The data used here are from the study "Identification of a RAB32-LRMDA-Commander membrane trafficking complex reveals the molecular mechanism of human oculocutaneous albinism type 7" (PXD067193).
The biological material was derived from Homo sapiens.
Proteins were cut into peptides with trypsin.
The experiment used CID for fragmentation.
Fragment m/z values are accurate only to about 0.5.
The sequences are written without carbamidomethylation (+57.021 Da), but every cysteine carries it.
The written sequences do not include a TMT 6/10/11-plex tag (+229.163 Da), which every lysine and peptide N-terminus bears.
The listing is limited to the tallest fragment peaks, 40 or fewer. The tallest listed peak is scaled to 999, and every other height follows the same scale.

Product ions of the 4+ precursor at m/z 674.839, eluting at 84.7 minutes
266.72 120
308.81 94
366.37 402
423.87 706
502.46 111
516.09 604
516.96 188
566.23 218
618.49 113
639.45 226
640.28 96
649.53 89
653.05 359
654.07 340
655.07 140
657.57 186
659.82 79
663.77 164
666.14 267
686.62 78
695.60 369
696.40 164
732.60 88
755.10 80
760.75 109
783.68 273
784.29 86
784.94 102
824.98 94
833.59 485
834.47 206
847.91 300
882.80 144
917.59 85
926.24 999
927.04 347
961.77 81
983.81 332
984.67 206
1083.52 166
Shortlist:
#1 DRDDN(deam)SVVGSDFEPWTNKR [0.90]
Modifications: deamidation on N5
Calculated monoisotopic mass: 2695.3244 Da
Intensity explained: 50%
Cleavages seen: 9 of 18
Residues the ladder does not order: R2-D3, S6-V8, S10-D11, F12-E13, P14-N17, K18-R19
Peak assignments: 266.72 (y2^2), 308.81 (b3^2), 366.37 (b4^2), 423.87 (b5^2), 516.09 (y6^2), 566.23 (b8^2), 686.62 (b11-H2O^2), 695.60 (b11^2), 755.10 (y10^2), 783.68 (y11^2), 784.94 (y18^3), 824.98 (b13-H2O^2), 882.80 (y13^2 or b14^2), 926.24 (y14^2), 983.81 (y15^2)